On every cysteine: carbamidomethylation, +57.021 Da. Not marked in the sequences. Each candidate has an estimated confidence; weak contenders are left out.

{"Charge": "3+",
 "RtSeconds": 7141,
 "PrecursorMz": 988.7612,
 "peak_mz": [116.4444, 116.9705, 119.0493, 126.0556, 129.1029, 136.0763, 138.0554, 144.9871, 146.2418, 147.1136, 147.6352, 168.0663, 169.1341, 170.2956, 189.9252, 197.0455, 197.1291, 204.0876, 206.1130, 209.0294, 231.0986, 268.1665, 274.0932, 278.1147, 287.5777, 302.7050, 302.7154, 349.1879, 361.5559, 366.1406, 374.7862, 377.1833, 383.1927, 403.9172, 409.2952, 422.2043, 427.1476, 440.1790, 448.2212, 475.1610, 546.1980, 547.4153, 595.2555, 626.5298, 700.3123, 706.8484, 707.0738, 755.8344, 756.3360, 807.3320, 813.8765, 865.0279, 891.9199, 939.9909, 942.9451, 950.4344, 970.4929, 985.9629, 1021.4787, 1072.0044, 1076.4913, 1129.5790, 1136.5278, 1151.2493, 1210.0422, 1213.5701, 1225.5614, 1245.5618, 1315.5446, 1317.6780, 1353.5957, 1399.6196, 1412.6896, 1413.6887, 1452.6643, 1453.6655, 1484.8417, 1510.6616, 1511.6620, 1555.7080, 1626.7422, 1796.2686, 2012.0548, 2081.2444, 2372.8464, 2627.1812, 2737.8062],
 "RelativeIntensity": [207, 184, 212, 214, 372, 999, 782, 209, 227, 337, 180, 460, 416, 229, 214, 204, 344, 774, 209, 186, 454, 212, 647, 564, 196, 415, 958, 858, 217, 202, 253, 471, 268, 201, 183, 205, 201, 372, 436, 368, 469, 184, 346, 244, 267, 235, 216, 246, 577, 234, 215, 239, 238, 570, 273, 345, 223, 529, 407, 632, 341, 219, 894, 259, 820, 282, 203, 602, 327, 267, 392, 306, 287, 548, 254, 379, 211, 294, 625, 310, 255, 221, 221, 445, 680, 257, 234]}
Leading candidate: (-17.03)-QS(+79.97)PVAM(+15.99)ETASTGVAGVSSAMDHTFSTTSK (secure, 99%)
Chemical formula: C119H191N32O50PS2; Calculated mass: 2963.2566 Da; Cleavages seen: 13 of 28; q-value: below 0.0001; Species: Homo sapiens; Precursor neutral mass: 2963.262 Da
Fragment ions:
* 1136.5278 = y23^2
* 1210.0422 = y24^2
* 1072.0044 = y22^2
* 1245.5618 = y25^2
* 278.1147 = b3-H3PO4
* 985.9629 = y20^2
* 377.1833 = b4-H3PO4
* 546.1980 = b5
* 448.2212 = b5-H3PO4
* 1021.4787 = y21^2
* 129.1029 = y1-H2O
* 475.1610 = b4
* 595.2555 = b6-H3PO4
* 147.1136 = y1
* 1315.5446 = b26^2
* 1555.7080 = y15
* 1399.6196 = y13
* 1213.5701 = y25-CH4SO^2
* 700.3123 = y13^2
* 1626.7422 = y16
* 891.9199 = y18^2
* 813.8765 = y16^2
* 268.1665 = int(PVA)
* 1225.5614 = y11

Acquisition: Material from Homo sapiens was analysed. Recorded for this sample: material: brain tissue, perirhinal cortex; clinical group: Alzheimer's disease (Braak stage III-IV); extract: Fe(III)-IMAC phosphopeptide enrichment. Proteins were subjected to digestion with trypsin. These are HCD spectra acquired on Q Exactive HF.